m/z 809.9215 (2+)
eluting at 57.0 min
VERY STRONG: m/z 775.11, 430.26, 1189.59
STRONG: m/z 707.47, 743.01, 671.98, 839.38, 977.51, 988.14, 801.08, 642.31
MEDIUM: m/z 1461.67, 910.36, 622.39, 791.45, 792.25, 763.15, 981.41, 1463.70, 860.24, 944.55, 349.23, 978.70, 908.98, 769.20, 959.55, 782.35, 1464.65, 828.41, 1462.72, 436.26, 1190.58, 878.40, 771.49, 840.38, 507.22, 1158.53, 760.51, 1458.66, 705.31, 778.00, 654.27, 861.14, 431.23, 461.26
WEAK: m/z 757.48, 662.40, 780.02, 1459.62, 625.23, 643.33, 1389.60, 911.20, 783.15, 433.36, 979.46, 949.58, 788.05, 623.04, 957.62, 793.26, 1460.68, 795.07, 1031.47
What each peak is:
  430.26 y(4)+
  642.31 y(6)+ +PD
  828.41 y(8)+ +SV
  957.62 y(9)+ +E
  1158.53 y(11)+ +SN
  461.26 b(2)+ +(tmtpro)-GV
  662.40 b(4)+ +SN
  791.45 b(5)+ +E
  878.40 b(6)+ +S
  977.51 b(7)+ +V
  1189.59 b(9)+ +PD
  625.23 y(6)-NH3+
  959.55 b(7)-H2O+
  433.36 a(2)+
  949.58 a(7)+
  801.08 p-H2O++
  431.23 y(4)+ isotope
  643.33 y(6)+ isotope
  978.70 b(7)+ isotope
  1190.58 b(9)+ isotope
Call: (tmtpro)-GVSNESVPDSPAR
Estimated confidence: very strong, 99%
Modified residues: a TMTpro tag on the N-terminus
Elemental formula: C61[13C]7H112N18[15N]2O25
Matched intensity: 34%
Bond coverage: 6 of 12
Measured neutral mass: 1617.828 Da

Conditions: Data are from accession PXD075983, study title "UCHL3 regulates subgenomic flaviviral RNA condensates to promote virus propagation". The sample analysed here came from Homo sapiens. The sample: strain: HEK293; material: streptavidin pulldown of cell lysate; extract: biotinylated proteins (BASU proximity labelling, streptavidin enrichment); mixed conditions: ZIKV sfRNA-BoxB or control RNA motif, Zika virus or mock infection. The digestion used trypsin. Instrument used: Q Exactive HF. Fragmentation used: CID. MS2 resolution: low (0.5 m/z tolerance).